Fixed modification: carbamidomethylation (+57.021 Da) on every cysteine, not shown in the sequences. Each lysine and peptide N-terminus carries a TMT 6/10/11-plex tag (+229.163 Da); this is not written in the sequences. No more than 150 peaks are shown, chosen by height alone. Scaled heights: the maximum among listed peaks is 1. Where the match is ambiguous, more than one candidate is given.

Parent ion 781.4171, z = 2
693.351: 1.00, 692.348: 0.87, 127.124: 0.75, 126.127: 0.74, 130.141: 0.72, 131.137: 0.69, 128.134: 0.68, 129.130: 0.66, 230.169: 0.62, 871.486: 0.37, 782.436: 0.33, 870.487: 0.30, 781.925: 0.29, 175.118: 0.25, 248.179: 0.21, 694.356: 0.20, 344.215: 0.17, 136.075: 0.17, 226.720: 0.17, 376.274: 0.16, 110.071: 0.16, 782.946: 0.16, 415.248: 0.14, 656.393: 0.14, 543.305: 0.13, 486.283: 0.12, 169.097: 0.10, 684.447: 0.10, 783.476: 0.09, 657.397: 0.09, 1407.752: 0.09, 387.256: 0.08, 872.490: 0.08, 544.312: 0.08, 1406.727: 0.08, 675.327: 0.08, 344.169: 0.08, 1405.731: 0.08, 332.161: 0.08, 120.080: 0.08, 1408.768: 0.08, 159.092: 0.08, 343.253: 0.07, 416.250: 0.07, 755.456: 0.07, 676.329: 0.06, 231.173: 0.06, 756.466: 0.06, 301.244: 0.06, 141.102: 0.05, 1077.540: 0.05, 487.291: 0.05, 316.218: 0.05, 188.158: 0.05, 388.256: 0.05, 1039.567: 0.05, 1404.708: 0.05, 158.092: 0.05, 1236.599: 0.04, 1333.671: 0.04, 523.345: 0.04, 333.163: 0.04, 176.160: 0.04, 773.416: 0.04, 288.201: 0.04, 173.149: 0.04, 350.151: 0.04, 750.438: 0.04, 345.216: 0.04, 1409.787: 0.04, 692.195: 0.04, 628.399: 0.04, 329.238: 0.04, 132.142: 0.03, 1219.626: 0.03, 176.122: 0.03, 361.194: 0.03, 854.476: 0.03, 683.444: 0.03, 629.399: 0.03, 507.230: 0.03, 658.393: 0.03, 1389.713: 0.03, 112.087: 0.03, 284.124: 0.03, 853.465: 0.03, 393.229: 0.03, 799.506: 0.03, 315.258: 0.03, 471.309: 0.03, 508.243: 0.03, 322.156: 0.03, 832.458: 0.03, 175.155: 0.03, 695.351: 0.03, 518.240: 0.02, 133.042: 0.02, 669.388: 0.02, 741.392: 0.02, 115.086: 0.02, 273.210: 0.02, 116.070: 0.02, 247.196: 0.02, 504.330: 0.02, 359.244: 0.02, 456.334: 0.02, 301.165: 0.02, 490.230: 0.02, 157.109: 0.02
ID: NAAGLVDPAYWR 99%
Mods: only the fixed ones
Elemental formula: C69[13C]4H109N18[15N]O19
Intensity explained: 62%
Neutral mass: 1560.820 Da
Order not shown by the fragments: P8-Y10
Peak labels: {"692.348": "y5", "127.124": "reporter ion", "126.127": "reporter ion", "130.141": "reporter ion", "131.137": "reporter ion", "128.134": "reporter ion", "129.130": "reporter ion", "230.169": "whole tag", "870.487": "b7", "175.118": "y1", "344.215": "b1", "136.075": "Imm-Y", "415.248": "b2", "656.393": "b5", "543.305": "b4", "486.283": "b3", "657.397": "b5 iso1", "387.256": "a2", "544.312": "b4 iso1", "675.327": "y5-NH3", "344.169": "y2-NH3", "332.161": "PAY internal", "159.092": "Imm-W", "416.250": "b2 iso1", "755.456": "b6", "676.329": "y5-NH3 iso1", "231.173": "whole tag iso1", "756.466": "b6 iso1", "487.291": "b3 iso1", "316.218": "a1", "388.256": "a2 iso1", "158.092": "y1-NH3", "345.216": "b1 iso1", "628.399": "a5", "132.142": "reporter ion iso1", "176.122": "y1 iso1", "361.194": "y2", "629.399": "a5 iso1", "507.230": "y3-NH3", "658.393": "b5 iso2", "112.087": "Imm-R-NH3", "284.124": "DPA internal", "853.465": "b7-NH3", "518.240": "PAYW internal", "157.109": "y1-H2O"}

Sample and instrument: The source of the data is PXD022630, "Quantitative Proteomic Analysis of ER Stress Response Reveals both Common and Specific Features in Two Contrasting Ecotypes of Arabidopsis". Species of origin: Arabidopsis thaliana. Experimental condition: material: whole seedlings. Protease for the digest: trypsin. Instrument: Q Exactive; fragmentation: HCD.